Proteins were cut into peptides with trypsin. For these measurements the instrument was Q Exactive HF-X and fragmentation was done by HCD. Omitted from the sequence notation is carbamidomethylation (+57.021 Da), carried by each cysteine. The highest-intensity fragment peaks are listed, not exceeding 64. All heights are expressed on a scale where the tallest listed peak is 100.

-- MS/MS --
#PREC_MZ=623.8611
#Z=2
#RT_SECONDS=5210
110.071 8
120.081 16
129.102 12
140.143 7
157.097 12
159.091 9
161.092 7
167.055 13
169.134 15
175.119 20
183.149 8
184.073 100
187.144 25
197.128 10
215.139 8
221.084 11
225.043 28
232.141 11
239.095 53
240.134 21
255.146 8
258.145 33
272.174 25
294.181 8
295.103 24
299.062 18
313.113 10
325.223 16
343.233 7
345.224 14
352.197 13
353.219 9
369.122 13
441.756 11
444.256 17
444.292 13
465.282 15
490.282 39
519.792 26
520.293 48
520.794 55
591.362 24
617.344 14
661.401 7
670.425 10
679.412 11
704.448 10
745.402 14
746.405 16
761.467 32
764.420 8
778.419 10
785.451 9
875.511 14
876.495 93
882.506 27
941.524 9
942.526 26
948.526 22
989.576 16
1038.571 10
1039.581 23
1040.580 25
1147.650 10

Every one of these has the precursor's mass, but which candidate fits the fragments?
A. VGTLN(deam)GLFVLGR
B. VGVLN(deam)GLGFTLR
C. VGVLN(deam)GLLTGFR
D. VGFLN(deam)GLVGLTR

Answer: A
Matched b and y ions: 12 for A, 3 for B, 3 for C and 3 for D.

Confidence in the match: 99%
Peaks accounted for: y(8) = 876.495; b(3) = 258.145; y(7) = 761.467; y(5) = 591.362; b(3)-H2O = 240.134; y(1) = 175.119; immonium F = 120.081; y(9) = 989.576; y(3) = 345.224; y(4) = 444.292; b(2) = 157.097; a(2) = 129.102; y(2) = 232.141; y(6) = 704.448; y(11) = 1147.650; b(4)-H2O = 353.219